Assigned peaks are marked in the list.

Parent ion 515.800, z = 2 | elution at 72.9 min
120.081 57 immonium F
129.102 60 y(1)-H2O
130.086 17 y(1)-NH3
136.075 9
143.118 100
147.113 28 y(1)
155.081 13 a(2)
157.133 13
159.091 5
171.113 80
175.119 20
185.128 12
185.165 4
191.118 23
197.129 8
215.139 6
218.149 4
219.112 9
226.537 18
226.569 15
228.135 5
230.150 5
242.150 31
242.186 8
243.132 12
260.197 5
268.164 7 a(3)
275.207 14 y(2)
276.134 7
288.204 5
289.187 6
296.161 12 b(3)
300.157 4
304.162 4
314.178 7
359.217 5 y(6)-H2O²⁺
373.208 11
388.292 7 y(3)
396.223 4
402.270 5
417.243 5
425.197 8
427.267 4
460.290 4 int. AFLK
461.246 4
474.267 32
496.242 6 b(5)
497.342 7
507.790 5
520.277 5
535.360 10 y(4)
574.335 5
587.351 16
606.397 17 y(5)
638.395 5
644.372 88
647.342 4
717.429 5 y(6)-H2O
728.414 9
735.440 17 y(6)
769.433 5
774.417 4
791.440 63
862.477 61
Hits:
1) (-17.03)-QALEAFLKK, near certain, 99%
Modified residues: cyclisation to pyroglutamate on the N-terminus; Molecular formula: C49H79N11O13; Explained intensity: 26%; Backbone bonds with an ion: 6 of 8; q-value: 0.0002; Protein: Family 4 glycosyl hydrolase, alpha-galactosidase/6-phospho-beta-glucosidase (Ferpe_1714, H9UE27); Order not shown by the fragments: Q1-L3
Probably mixed in: GLAFGLGIER, charge 2, m/z 516.80; its peaks: b(2) = 171.113; y(1) = 175.119; b(3) = 242.150; y(2) = 304.162; y(3) = 417.243; y(4) = 474.267; y(5) = 587.351; y(6) = 644.372; y(7) = 791.440; y(8) = 862.477

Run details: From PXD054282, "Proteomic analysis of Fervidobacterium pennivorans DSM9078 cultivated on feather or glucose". The sample under study is from Fervidobacterium pennivorans DSM 9078. The sample: strain: DSM 9078; genome: CP003260. Proteins were cut into peptides with trypsin. Which instrument? Orbitrap Exploris 480.